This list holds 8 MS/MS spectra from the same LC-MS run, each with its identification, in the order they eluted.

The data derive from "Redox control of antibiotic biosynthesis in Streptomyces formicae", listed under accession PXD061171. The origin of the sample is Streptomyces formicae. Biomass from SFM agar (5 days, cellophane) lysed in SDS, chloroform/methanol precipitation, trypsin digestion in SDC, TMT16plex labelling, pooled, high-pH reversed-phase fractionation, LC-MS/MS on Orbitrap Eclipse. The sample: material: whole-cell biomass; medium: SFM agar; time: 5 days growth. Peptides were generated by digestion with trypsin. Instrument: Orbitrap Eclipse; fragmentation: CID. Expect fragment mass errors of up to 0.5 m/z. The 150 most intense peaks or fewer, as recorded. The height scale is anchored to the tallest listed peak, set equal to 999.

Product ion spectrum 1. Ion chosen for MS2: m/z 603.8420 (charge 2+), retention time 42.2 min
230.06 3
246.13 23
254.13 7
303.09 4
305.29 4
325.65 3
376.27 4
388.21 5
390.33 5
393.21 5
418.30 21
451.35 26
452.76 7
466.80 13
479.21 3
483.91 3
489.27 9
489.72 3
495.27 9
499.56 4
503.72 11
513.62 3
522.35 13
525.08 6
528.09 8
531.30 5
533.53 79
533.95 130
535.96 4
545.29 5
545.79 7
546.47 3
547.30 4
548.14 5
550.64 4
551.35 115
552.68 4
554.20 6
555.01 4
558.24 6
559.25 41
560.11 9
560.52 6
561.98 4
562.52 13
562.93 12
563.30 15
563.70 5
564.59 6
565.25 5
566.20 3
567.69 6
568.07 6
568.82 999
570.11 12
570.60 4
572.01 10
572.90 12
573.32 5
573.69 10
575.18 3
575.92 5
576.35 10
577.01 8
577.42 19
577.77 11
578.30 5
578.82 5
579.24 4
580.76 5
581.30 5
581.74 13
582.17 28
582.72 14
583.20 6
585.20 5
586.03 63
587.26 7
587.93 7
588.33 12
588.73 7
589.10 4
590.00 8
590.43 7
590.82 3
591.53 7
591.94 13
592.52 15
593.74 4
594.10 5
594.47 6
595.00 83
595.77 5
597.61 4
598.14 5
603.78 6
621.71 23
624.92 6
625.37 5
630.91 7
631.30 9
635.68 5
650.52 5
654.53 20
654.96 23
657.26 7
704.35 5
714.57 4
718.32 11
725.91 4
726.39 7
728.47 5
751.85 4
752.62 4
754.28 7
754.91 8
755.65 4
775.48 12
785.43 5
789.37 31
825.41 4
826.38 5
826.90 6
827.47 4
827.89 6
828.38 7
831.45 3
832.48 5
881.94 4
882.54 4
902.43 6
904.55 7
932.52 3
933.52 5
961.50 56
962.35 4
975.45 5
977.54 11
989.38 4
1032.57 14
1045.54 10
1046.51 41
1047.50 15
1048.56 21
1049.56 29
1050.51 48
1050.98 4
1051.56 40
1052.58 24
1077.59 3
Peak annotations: 246.13: y(2) | 418.30: b(1) | 595.00: precursor-18^2+ | 789.37: y(9) | 961.50: b(8) | 962.35: b(8) M+1
Suggested sequence: (+304.21)-LATGGAGEAR
Certainty: high
Elemental formula: C44[13C]7H88N14[15N]2O17
Precursor error: +0.5 ppm
Intensity explained: 8%
Bonds covered: 2 of 9
Residues the ladder does not order: A2-E8, A9-R10

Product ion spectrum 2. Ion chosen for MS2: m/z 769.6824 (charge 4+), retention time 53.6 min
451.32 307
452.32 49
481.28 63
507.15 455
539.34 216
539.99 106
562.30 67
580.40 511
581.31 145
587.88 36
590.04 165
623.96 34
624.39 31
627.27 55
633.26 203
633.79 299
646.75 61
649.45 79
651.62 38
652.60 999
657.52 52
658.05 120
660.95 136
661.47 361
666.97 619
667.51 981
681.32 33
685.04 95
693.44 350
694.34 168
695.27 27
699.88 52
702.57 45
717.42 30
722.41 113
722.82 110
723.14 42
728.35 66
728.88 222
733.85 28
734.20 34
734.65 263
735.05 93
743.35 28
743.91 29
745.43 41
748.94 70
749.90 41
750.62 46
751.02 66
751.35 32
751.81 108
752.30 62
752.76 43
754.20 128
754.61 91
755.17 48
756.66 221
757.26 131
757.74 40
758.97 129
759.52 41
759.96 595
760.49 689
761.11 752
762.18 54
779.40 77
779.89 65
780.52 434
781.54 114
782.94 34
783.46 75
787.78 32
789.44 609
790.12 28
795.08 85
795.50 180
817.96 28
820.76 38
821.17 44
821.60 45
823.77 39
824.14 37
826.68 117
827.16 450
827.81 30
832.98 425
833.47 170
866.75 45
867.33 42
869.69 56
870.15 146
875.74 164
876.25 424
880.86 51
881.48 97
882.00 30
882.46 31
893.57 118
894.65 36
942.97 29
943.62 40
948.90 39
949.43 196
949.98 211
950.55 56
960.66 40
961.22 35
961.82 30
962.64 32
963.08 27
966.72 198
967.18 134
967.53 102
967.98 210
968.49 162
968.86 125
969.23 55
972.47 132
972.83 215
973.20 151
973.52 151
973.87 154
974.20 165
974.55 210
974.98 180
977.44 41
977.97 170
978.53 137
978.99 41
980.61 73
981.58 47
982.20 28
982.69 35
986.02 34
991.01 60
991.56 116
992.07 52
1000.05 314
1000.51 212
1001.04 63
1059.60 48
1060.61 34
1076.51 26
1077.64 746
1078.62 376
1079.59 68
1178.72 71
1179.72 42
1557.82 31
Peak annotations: 451.32: y(1) | 452.32: y(1) M+1 | 539.34: y(7)^2+ | 562.30: y(2)-18 | 580.40: y(2) | 581.31: y(2) M+1 | 590.04: y(8)^2+ | 685.04: y(10)-18^2+ | 693.44: y(3) | 694.34: y(3) M+1 | 759.96: b(8)^2+ | 780.52: y(4) | 781.54: y(4) M+1 | 832.98: b(18)^3+ | 881.48: b(11)^2+ | 893.57: y(5) | 894.65: y(5) M+1 | 949.98: b(12)^2+ | 980.61: y(6) | 981.58: y(6) M+1 | 1000.05: b(13)^2+ | 1059.60: y(7)-18 | 1077.64: y(7) | 1078.62: y(7) M+1 | 1178.72: y(8) | 1179.72: y(8) M+1 | 1557.82: y(12)
Suggested sequence: (+304.21)-RPGNQNK(+304.21)DGNAHTPSLSLEK(+304.21)
Certainty: very high
Elemental formula: C113[13C]21H222N34[15N]6O41
Precursor error: -1.2 ppm
Intensity explained: 27%
Bonds covered: 10 of 19
From protein: Iron(III) dicitrate transport system, periplasmic iron-binding protein FecB (KY5_3421, A0A291Q9R6)
Residues the ladder does not order: R1-D8, G9-A11

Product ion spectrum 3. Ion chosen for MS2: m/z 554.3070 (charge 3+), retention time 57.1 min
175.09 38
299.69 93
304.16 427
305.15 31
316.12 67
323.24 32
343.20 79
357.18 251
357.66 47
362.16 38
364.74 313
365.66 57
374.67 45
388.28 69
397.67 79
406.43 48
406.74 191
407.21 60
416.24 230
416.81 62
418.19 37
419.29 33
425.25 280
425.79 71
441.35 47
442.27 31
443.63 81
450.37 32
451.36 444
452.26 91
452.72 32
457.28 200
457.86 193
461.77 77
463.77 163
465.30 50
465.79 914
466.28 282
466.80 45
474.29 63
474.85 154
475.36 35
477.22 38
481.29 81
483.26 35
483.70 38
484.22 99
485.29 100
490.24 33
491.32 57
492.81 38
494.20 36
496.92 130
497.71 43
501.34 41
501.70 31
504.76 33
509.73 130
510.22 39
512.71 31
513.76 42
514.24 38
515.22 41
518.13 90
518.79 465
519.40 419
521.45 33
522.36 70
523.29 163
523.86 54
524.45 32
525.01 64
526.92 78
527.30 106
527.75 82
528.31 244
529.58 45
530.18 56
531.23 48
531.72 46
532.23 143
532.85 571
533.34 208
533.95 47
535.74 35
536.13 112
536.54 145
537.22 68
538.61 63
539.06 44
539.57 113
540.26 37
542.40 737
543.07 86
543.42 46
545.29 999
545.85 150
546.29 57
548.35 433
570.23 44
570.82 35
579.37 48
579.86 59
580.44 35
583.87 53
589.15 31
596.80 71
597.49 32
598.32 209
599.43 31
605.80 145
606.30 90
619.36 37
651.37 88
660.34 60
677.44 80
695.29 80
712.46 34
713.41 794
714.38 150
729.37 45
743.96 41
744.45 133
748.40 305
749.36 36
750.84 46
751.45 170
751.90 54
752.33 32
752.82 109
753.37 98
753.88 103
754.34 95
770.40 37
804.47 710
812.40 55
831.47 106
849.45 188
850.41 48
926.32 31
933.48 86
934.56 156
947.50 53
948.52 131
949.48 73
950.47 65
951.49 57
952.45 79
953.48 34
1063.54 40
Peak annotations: 299.69: y(2)^2+ | 357.18: y(3)^2+ | 362.16: b(1) | 406.74: y(4)^2+ | 416.24: b(6)-18^2+ | 425.25: b(6)^2+ | 451.36: y(1) | 452.26: y(1) M+1 | 457.28: y(5)^2+ | 465.79: b(7)-18^2+ | 474.85: b(7)^2+ | 477.22: b(2) | 523.29: b(8)-18^2+ | 532.23: b(8)^2+ | 536.54: y(7)^2+ | 548.35: precursor-18^3+ | 598.32: y(2) | 599.43: y(2) M+1 | 605.80: b(9)^2+ | 677.44: b(4) | 713.41: y(3) | 714.38: y(3) M+1 | 748.40: b(5) | 749.36: b(5) M+1 | 812.40: y(4) | 831.47: b(6)-18 | 849.45: b(6) | 850.41: b(6) M+1 | 948.52: b(7) | 949.48: b(7) M+1 | 1063.54: b(8)
Suggested sequence: (+304.21)-GDLSATVDM(+15.99)K(+304.21)
Certainty: very high
Elemental formula: C58[13C]14H123N13[15N]4O24S
Precursor error: -0.4 ppm
Intensity explained: 34%
Bonds covered: 9 of 9
From protein: Ig-like domain repeat protein (KY5_3740, A0A291QB17)
Residues the ladder does not order: none

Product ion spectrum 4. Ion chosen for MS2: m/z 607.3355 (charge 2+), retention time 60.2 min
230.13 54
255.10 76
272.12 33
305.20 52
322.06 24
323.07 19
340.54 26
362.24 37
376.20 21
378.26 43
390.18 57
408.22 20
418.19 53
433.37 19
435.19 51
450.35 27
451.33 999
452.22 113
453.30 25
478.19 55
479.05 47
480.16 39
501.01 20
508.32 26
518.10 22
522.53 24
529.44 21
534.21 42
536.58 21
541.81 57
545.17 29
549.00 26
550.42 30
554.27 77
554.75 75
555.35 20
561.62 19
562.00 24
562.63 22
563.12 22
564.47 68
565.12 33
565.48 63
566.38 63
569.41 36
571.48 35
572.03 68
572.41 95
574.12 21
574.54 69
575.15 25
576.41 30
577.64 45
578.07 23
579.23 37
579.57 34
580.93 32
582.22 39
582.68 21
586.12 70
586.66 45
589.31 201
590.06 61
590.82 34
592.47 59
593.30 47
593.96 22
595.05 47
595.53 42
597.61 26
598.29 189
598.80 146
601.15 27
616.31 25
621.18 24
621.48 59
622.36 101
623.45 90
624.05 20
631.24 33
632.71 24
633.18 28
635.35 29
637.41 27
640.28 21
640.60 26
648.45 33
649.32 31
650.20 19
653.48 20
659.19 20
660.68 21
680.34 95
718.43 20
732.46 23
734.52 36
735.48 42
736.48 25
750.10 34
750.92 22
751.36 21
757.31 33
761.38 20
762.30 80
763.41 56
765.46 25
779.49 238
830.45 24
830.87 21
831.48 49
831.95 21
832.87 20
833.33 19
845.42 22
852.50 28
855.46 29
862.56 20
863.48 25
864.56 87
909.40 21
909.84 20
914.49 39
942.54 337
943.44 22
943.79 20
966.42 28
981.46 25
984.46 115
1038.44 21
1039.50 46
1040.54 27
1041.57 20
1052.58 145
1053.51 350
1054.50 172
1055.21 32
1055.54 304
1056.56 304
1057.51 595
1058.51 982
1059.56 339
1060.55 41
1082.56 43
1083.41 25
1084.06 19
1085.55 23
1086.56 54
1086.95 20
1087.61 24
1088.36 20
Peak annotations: 272.12: y(2) | 362.24: b(1) | 435.19: y(3) | 598.29: precursor-18^2+ | 648.45: y(5) | 680.34: b(4) | 762.30: b(5)-17 | 779.49: b(5) | 852.50: y(7) | 942.54: b(6) | 943.44: b(6) M+1 | 1039.50: b(7) | 1040.54: b(7) M+1
Suggested sequence: (+304.21)-GGFNVYPR
Certainty: high
Elemental formula: C50[13C]7H85N13[15N]2O14
Precursor error: -0.9 ppm
Intensity explained: 12%
Bonds covered: 6 of 7
From protein: Long-chain-fatty-acid--CoA ligase (KY5_7307, A0A291QLK2)
Residues the ladder does not order: G2-F3

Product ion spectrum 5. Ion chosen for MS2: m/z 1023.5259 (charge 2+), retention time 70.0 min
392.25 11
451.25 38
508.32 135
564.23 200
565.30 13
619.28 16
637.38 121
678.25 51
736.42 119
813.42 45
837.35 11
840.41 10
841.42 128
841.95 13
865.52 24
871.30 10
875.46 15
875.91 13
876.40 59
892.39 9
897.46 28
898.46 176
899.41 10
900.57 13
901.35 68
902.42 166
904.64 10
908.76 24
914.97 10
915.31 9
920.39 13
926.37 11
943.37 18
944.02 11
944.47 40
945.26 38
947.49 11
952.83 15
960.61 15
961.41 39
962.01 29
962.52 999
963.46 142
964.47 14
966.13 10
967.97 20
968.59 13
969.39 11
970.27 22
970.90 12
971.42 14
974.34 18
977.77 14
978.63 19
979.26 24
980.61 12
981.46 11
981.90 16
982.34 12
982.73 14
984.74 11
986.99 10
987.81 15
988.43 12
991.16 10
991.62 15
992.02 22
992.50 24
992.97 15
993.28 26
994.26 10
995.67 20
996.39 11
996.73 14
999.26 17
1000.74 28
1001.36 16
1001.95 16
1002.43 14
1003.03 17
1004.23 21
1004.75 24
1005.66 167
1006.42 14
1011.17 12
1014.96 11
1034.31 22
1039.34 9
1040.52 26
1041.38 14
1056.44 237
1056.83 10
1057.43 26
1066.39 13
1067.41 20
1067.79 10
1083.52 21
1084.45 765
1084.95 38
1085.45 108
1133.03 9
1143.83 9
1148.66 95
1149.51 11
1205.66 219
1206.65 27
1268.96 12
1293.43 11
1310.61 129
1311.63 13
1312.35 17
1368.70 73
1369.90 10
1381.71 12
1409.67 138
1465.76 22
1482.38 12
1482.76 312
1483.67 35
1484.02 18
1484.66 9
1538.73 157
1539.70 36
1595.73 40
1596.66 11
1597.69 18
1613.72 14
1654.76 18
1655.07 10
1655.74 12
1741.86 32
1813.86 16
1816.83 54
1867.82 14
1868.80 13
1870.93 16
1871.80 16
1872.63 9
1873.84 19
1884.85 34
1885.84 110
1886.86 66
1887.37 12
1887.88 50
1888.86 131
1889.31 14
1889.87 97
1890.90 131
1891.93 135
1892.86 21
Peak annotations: 451.25: y(1) | 508.32: y(2) | 564.23: b(3) | 565.30: b(3) M+1 | 637.38: y(3) | 678.25: b(4) | 736.42: y(4) | 813.42: a(5) | 841.42: b(5) | 865.52: y(5) | 898.46: b(6) | 899.41: b(6) M+1 | 944.47: y(6)-18 | 962.52: y(6) | 963.46: y(6) M+1 | 1056.44: a(7) | 1067.41: b(7)-17 | 1084.45: b(7) | 1148.66: y(7) | 1149.51: y(7) M+1 | 1205.66: y(8) | 1206.65: y(8) M+1 | 1310.61: b(9) | 1311.63: b(9) M+1 | 1368.70: y(9) | 1369.90: y(9) M+1 | 1409.67: b(10) | 1465.76: y(10)-17 | 1482.76: y(10) | 1483.67: y(10) M+1 | 1538.73: b(11) | 1539.70: b(11) M+1 | 1595.73: b(12) | 1596.66: b(12) M+1
Suggested sequence: (+304.21)-SGDNYGWPEVEGK(+304.21)
Certainty: very high
Elemental formula: C79[13C]14H138N18[15N]4O29
Precursor error: +1.0 ppm
Intensity explained: 61%
Bonds covered: 10 of 12
From protein: Glucose/Sorbosone dehydrogenase domain-containing protein (KY5_5667c, A0A291QGX3)
Residues the ladder does not order: S1-D3

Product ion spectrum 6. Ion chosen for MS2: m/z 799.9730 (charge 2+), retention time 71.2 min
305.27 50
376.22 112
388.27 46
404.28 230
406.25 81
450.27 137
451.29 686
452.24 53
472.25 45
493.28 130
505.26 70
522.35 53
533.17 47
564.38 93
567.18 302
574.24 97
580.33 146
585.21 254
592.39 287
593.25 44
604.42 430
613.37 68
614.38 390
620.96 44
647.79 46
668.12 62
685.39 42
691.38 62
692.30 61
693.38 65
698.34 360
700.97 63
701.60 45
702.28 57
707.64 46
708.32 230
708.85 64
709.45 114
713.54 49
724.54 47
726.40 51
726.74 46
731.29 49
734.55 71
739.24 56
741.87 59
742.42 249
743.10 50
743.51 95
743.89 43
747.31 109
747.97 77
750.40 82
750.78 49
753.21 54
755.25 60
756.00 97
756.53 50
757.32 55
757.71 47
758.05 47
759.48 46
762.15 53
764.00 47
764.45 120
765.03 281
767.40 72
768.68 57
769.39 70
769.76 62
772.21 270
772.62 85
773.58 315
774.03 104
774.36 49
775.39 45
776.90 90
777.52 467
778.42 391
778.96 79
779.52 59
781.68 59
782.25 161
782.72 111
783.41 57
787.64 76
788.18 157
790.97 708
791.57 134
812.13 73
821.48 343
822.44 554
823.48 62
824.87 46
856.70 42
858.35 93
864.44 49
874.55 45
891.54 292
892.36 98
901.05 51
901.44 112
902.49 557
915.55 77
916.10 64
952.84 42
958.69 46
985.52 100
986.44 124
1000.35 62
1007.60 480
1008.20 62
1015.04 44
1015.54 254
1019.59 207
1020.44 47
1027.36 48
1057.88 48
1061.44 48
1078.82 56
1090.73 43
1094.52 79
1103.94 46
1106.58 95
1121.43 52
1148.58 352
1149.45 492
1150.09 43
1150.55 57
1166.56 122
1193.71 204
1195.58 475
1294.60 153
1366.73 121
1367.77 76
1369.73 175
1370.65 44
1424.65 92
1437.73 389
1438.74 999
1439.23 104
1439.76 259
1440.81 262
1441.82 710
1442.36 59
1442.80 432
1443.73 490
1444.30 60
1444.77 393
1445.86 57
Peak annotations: 406.25: b(1) | 451.29: y(1) | 452.24: y(1) M+1 | 493.28: b(2) | 564.38: a(3) | 574.24: b(3)-18 | 580.33: y(2) | 592.39: b(3) | 593.25: b(3) M+1 | 691.38: y(3)-17 | 708.32: y(3) | 750.40: a(4) | 790.97: precursor-18^2+ | 821.48: y(4) | 891.54: b(5) | 892.36: b(5) M+1 | 1007.60: y(5) | 1019.59: b(6) | 1020.44: b(6) M+1 | 1106.58: y(6) | 1148.58: b(7) | 1193.71: y(7)
Suggested sequence: (+304.21)-TSVWLQEK(+304.21)
Certainty: very high
Elemental formula: C61[13C]14H121N13[15N]4O20
Precursor error: -0.7 ppm
Intensity explained: 22%
Bonds covered: 7 of 7
From protein: Transcriptional regulator, TetR family (KY5_3936c, A0A291QBV2)
Residues the ladder does not order: none

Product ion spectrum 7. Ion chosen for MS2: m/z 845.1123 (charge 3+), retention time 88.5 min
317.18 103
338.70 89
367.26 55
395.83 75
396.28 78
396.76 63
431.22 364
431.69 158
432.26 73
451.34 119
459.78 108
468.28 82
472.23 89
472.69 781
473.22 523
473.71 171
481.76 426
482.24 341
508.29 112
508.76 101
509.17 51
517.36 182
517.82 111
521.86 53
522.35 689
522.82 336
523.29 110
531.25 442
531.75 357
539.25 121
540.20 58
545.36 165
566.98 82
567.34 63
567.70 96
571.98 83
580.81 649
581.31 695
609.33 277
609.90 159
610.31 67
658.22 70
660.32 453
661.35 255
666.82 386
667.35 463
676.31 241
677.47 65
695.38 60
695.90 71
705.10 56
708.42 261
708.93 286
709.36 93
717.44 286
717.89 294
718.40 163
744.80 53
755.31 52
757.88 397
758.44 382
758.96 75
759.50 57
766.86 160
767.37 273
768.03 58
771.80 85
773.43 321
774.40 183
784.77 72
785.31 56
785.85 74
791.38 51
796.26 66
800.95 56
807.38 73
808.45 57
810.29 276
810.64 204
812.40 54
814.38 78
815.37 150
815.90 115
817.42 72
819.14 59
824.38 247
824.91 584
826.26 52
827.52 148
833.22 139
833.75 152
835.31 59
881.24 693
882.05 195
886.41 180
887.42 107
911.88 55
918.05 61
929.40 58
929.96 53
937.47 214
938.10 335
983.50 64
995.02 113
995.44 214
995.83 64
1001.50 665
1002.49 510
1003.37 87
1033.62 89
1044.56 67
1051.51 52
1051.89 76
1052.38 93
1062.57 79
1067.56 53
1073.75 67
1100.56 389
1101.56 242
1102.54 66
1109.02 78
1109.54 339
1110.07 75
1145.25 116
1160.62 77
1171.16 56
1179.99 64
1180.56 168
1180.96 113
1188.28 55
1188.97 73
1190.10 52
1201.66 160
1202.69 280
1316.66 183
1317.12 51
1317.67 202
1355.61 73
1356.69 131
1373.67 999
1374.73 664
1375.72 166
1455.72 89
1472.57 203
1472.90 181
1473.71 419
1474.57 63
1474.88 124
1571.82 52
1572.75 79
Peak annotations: 317.18: y(3) | 338.70: b(3)^2+ | 431.22: b(6)^2+ | 468.28: b(1) | 481.76: b(7)^2+ | 531.25: b(8)^2+ | 539.25: b(2) | 540.20: b(2) M+1 | 545.36: y(5) | 581.31: b(9)^2+ | 609.33: b(10)^2+ | 660.32: y(6) | 661.35: y(6) M+1 | 666.82: b(11)^2+ | 676.31: b(3) | 677.47: b(3) M+1 | 708.42: b(12)-18^2+ | 717.44: b(12)^2+ | 757.88: b(13)-18^2+ | 767.37: b(13)^2+ | 773.43: y(7) | 774.40: y(7) M+1 | 815.37: b(14)-18^2+ | 824.91: b(14)^2+ | 881.24: b(15)^2+ | 886.41: y(8) | 887.42: y(8) M+1 | 937.47: b(16)^2+ | 983.50: y(9)-18 | 995.44: b(17)^2+ | 1001.50: y(9) | 1002.49: y(9) M+1 | 1033.62: y(21)^2+ or a(8) | 1051.51: b(18)^2+ | 1100.56: y(10) | 1101.56: y(10) M+1 | 1109.54: b(19)^2+ | 1160.62: b(9) | 1180.56: b(21)^2+ | 1201.66: y(11) | 1316.66: y(12) | 1373.67: y(13) | 1374.73: y(13) M+1 | 1472.57: y(14) | 1571.82: y(15)
Suggested sequence: (+304.21)-YAHGGATVVGDTVDLLDLDAAR
Certainty: very high
Elemental formula: C104[13C]7H178N28[15N]2O37
Precursor error: +0.2 ppm
Intensity explained: 47%
Bonds covered: 18 of 21
From protein: L-fuco-beta-pyranose dehydrogenase (KY5_0904c, A0A291Q2T6)
Residues the ladder does not order: G4-A6

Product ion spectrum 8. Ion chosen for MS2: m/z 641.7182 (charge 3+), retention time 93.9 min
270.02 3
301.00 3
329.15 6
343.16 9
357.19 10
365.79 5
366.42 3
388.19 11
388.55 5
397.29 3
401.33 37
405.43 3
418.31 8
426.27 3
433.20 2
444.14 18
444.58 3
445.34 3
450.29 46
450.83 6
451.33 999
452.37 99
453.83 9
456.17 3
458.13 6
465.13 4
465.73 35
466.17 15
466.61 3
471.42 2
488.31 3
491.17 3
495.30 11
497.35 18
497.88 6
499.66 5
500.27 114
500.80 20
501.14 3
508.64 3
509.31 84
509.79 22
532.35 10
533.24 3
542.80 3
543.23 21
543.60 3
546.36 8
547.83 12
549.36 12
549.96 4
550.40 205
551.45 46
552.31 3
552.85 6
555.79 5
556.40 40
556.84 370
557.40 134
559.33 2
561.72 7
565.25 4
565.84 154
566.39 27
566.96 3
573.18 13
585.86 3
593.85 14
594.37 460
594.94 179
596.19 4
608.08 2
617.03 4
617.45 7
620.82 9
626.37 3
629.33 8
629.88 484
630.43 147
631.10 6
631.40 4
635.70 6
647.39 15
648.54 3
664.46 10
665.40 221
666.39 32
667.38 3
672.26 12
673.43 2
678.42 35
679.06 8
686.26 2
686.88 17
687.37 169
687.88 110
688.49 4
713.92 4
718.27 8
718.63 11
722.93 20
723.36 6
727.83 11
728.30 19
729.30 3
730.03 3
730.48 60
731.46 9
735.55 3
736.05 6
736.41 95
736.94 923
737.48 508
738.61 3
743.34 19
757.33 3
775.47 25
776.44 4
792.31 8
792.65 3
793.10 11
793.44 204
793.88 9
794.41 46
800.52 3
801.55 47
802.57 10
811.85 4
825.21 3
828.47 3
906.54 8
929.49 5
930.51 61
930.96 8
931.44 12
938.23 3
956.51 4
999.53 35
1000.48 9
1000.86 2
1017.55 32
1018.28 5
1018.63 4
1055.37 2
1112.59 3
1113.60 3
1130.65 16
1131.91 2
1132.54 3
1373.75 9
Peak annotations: 401.33: b(5)^2+ | 451.33: y(1) | 452.37: y(1) M+1 | 465.73: b(6)^2+ | 500.27: b(7)-18^2+ | 509.31: b(7)^2+ | 550.40: y(2) | 551.45: y(2) M+1 | 556.84: b(8)-18^2+ | 565.84: b(8)^2+ | 594.37: b(9)^2+ | 629.88: b(10)^2+ | 665.40: y(3) | 666.39: y(3) M+1 | 678.42: b(11)-18^2+ | 687.37: b(11)^2+ | 730.48: b(4) | 731.46: b(4) M+1 | 736.41: y(4) | 736.94: b(12)^2+ | 775.47: y(5)-18 | 776.44: y(5)-18 M+1 | 793.44: y(5) | 801.55: b(5) | 802.57: b(5) M+1 | 930.51: b(6) | 999.53: b(7)-18 | 1000.48: b(7)-18 M+1 | 1017.55: b(7)
Suggested sequence: (+304.21)-IQALAESLGADVK(+304.21)
Certainty: very high
Elemental formula: C73[13C]14H149N17[15N]4O26
Precursor error: -0.3 ppm
Intensity explained: 72%
Bonds covered: 9 of 12
From protein: Desferrioxamine E transporter (KY5_2920, A0A291Q8Q3)
Residues the ladder does not order: I1-L4